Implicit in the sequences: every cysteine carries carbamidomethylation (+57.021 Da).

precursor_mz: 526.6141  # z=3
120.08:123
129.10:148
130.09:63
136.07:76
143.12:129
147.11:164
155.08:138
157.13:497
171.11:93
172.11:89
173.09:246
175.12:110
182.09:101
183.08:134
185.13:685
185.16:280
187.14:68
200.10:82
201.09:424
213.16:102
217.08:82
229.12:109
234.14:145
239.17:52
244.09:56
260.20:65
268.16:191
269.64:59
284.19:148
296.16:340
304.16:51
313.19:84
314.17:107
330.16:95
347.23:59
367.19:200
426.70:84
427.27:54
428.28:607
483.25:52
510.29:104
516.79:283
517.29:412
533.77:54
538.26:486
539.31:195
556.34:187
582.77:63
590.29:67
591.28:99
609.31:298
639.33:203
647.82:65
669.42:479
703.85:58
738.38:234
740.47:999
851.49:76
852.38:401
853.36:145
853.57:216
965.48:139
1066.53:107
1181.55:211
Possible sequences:
  IAVIDTLNEAPHER: almost certain
Molecular formula: C68H112N20O23; Theoretical neutral mass: 1576.8209 Da; Matched intensity: 30%; Taxon: Caenorhabditis elegans; Stretches of unproven order: I1-A2, N8-E9, P11-H12
Peaks accounted for: a2 (157.13); y1 (175.12); b2 (185.13); y4^2 (269.64); b3 (284.19); y5-18^2 (296.16); y2 (304.16); int IDT (330.16); y7^2 (426.70); y8^2 (483.25); y9^2 (533.77); y4 (538.26); y10-17^2 (582.77); y10^2 (591.28); y5 (609.31); y11^2 (647.82); y8 (965.48); y9 (1066.53); y10 (1181.55)

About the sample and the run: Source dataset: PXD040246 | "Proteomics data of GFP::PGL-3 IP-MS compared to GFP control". The specimen is from Caenorhabditis elegans. Conditions of this sample: material: embryos; treatment: heat stress (26 °C); extract: GFP-Trap immunoprecipitation. Peptides were generated by digestion with trypsin. Spectra were acquired by HCD fragmentation; the instrument was Orbitrap Exploris 480.